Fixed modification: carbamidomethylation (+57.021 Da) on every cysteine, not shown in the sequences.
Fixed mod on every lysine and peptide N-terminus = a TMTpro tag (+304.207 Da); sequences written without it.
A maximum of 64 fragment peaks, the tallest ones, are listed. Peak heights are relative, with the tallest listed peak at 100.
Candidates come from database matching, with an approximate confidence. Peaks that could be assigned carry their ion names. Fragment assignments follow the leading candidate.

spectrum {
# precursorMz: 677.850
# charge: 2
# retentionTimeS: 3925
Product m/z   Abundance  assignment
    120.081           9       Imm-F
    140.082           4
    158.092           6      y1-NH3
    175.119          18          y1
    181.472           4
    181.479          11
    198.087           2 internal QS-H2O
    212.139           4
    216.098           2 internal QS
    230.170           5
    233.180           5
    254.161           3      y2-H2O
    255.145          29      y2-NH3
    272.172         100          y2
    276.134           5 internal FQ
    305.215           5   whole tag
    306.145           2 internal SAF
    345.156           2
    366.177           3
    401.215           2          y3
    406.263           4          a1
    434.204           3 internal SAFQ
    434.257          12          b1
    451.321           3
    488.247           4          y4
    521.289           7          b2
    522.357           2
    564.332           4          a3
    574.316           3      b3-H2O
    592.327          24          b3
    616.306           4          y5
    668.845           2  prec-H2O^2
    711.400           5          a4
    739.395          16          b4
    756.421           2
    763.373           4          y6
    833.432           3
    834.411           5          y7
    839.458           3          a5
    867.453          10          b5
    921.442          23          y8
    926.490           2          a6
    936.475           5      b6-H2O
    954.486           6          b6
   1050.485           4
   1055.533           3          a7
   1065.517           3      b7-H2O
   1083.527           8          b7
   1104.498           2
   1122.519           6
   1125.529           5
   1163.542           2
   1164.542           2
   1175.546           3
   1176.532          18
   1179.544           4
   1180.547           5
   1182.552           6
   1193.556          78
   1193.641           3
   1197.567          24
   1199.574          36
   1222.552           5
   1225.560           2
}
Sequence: ESAFQSEPR
Confidence: near certain
Elemental formula: C52[13C]7H92N14[15N]2O20
Calculated mass: 1353.6849 Da
Cleavages seen: 8 of 8
Order not fixed by the main ion series: none

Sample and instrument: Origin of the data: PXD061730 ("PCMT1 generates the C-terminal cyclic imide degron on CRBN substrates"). Organisms in this study: Homo sapiens and Mus musculus. Protein digestion was performed with trypsin. Instrument: Orbitrap Eclipse; fragmentation: HCD.